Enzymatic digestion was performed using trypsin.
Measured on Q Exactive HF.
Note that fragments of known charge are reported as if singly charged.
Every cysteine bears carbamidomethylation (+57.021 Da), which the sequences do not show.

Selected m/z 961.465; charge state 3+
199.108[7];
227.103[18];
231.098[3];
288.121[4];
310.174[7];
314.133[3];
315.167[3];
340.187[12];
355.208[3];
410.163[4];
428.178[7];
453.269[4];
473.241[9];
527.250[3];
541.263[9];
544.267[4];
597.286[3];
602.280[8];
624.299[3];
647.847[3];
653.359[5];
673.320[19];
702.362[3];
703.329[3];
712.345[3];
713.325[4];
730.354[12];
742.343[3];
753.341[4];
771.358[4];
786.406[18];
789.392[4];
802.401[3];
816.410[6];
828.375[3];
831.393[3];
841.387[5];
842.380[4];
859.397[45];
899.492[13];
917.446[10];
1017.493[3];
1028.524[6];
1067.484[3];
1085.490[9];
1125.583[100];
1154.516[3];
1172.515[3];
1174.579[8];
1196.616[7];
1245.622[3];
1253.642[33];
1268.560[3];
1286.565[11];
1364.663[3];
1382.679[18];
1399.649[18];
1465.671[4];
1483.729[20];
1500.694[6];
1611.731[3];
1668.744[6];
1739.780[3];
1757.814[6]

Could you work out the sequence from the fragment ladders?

Precursor neutral mass is 2881.373 Da (m/z 961.465, charge state 3+).

Starting from water plus a proton (19.018), the y series reads from the C-terminus:
y2 310.174: +291.156 = a gap (could be K + Y, in either order)
y3 473.241: +163.067 = Y
y4 602.280: +129.039 = E
y5 673.320: +71.040 = A
y6 786.406: +113.086 = L/I
y7 899.492: +113.086 = L/I
y8 1028.524: +129.032 = E
y9 1125.583: +97.059 = P
y10 1196.616: +71.033 = A
y11 1253.642: +57.026 = G
y12 1382.679: +129.037 = E
y13 1483.729: +101.050 = T
Delta (MH+ - last y): 1398.65 = unidentified residues

b series from the N-terminal end, starting value H+ (1.007):
b 315.167: +314.160 = a gap (could be K + W, in either order)
b 544.267: +229.100 = a gap (could be Q + T, in either order)
b 730.354: +186.087 = W
b 859.397: +129.043 = E
b 1085.490: +226.093 = a gap (could be E + P, in either order)
b 1172.515: +87.025 = S
b 1286.565: +114.050 = N
b 1399.649: +113.084 = L/I
b 1500.694: +101.045 = T
b 1757.814: +257.120 = a gap (could be A + W, or E + K, or E + Q, in either order)

Partial sequence: [314.160 Da][229.100 Da]WE[226.093 Da]SNLTEGAPELLAEY[291.156 Da]. L = Leu or Ile.

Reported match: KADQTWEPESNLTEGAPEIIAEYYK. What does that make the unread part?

KAD accounts for the 314.160 gap (calc. 314.159).
QT accounts for the 229.100 gap (calc. 229.106).
PE accounts for the 226.093 gap (calc. 226.095).
YK accounts for the 291.156 gap (calc. 291.158).
The peptide's calculated mass is 2881.366 Da.

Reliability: very strong, 99%
Assigned peaks: int. EP-CO at 199.108, int. EP at 227.103, int. TE at 231.098, int. TEG at 288.121, y2 at 310.174, int. PES at 314.133, b3 at 315.167, int. PEI at 340.187, int. PESN at 428.178, int. PEII at 453.269, y3 at 473.241, b5-NH3 at 527.250, int. PESNL at 541.263, b5 at 544.267, y4 at 602.280, y5 at 673.320, b6-H2O at 712.345, b6-NH3 at 713.325, b6 at 730.354, b13-NH3²⁺ at 742.343, y6 at 786.406, b7-H2O at 841.387, b7-NH3 at 842.380, b7 at 859.397, y7 at 899.492, y8 at 1028.524, b9-H2O at 1067.484, b9 at 1085.490, y9 at 1125.583, b10-H2O at 1154.516, b10 at 1172.515, y10 at 1196.616, y11 at 1253.642, b11-H2O at 1268.560, b11 at 1286.565, y12-H2O at 1364.663, y12 at 1382.679, b12 at 1399.649, y13 at 1483.729, b13 at 1500.694, b14-H2O at 1611.731, b15-H2O at 1668.744, b16-H2O at 1739.780, b16 at 1757.814